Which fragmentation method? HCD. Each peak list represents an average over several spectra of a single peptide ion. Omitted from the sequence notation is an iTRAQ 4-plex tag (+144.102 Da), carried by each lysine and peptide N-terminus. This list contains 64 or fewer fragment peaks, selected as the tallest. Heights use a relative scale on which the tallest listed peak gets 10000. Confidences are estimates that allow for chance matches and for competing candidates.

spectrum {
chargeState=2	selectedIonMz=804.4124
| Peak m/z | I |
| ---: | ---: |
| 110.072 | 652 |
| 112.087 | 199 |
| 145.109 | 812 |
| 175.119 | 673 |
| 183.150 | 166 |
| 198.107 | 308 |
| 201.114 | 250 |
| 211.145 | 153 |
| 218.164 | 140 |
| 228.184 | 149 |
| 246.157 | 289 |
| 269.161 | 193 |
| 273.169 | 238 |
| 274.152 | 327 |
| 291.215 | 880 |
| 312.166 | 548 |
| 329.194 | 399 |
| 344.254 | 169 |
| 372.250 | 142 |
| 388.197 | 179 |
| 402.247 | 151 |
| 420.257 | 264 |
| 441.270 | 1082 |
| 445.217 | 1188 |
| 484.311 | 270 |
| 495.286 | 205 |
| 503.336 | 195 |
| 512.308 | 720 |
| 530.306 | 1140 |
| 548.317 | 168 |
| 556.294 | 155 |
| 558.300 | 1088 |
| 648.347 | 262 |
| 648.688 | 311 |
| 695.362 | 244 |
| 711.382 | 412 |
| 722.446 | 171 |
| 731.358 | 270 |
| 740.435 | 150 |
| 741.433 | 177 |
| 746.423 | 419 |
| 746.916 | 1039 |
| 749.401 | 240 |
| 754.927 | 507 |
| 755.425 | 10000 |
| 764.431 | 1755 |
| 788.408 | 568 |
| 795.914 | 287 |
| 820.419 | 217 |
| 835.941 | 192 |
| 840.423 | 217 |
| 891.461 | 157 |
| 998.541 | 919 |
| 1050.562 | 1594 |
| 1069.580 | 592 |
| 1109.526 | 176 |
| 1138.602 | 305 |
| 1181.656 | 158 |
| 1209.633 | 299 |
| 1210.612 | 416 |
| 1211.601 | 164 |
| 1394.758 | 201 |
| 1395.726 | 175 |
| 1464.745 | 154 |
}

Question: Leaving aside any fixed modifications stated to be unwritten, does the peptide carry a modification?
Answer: Yes, it is modified: phosphorylation on S3.

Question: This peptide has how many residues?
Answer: Residue count: 14.

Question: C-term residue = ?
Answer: Arginine (R)

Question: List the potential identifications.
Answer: RAS[+79.9663]APLPGFSAPGR
Certainty: 99%

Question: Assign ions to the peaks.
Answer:
112.09 → imm R-NH3
145.11 → cleaved tag
175.12 → y1
183.15 → internal PL-CO
211.15 → internal PL
312.17 → y3-NH3
329.19 → y3
344.25 → a2
372.25 → b2
441.27 → b3-H3PO4
512.31 → b4-H3PO4
722.45 → b6-H3PO4
755.43 → precursor-H3PO4++
788.41 → y8
820.42 → b6
998.54 → y10
1069.58 → y11
1138.60 → y12-H3PO4
1181.66 → b11-H3PO4
1209.63 → y13-H3PO4

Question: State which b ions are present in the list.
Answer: b2 and b6.

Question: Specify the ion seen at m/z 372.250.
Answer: m/z 372.250 is due to b2, that is, the first 2 residues (RA), charge 1+.

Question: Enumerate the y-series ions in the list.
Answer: y1, y3, y8, y10 and y11.